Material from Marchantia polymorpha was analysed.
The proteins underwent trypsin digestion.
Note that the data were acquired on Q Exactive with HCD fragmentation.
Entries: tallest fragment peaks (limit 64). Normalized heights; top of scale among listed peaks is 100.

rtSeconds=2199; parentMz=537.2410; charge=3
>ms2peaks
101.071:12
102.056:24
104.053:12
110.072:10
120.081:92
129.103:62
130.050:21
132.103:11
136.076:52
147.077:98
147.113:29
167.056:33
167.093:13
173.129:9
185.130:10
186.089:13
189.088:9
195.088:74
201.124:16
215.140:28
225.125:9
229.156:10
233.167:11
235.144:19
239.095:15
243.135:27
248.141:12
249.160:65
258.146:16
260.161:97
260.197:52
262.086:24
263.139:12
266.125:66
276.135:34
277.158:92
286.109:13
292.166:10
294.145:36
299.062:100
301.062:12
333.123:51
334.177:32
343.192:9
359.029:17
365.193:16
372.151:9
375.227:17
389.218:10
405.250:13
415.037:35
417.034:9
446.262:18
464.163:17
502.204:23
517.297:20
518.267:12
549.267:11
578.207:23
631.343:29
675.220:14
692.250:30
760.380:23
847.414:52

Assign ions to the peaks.
y1 (147.113) | y2 (260.197) | y3 (375.227) | y4 (446.262) | y5 (517.297) | y6 (631.343) | y7 (760.380) | y8 (847.414) | b2 (262.086) | b3 (333.123) | b4 (464.163) | b5 (578.207) | b6 (692.250) | y1-H2O (129.103) | b6-NH3 (675.220) | internal NAAD (372.151) | imm E (102.056) | imm M (104.053)

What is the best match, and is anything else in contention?
M[+15.9949]NAMNNASENAADLK
P(correct): 90%

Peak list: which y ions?
y1, y2, y3, y4, y5, y6, y7 and y8.

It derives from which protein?
F-ATPase gamma subunit (Mp_5g19870, A0AAF6BK76), residues 340 to 354; number of other genes with the same peptide: 1.